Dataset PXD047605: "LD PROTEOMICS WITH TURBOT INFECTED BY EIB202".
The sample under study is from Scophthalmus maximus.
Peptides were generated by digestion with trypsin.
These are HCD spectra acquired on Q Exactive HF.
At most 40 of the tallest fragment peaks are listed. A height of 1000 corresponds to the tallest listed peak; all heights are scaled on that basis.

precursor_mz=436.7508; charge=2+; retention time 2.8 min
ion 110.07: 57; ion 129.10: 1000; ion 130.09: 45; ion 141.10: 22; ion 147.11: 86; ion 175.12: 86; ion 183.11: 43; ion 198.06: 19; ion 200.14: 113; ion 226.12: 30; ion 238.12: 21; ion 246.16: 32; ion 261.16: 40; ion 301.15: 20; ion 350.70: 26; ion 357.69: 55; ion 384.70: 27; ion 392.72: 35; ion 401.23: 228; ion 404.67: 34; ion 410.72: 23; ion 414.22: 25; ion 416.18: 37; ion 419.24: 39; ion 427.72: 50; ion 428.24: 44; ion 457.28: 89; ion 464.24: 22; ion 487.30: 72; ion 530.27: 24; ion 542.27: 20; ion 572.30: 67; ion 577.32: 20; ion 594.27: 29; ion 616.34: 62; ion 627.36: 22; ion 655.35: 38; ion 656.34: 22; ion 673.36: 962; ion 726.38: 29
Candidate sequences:
1. AKGEQIAR (99%)
Modifications: none | Formula: C36H65N13O12 | Theoretical neutral mass: 871.4876 Da | Precursor error: -0.6 ppm | Share of listed intensity explained: 47% | Cleavages seen: 6 of 7 | Source protein: small monomeric GTPase (rab10, A0A2U9CUI3) | Residues: 135-142 | Neutral mass: 871.487 Da | Order not fixed by the main ion series: Q5-I6
Ion assignments: 175.12: y1 | 183.11: b2-17 | 200.14: b2 | 246.16: y2 | 392.72: y7-17(2+) | 401.23: y7(2+) | 428.24: p-17(2+) | 487.30: y4 | 616.34: y5 | 655.35: y6-18 | 656.34: y6-17 | 673.36: y6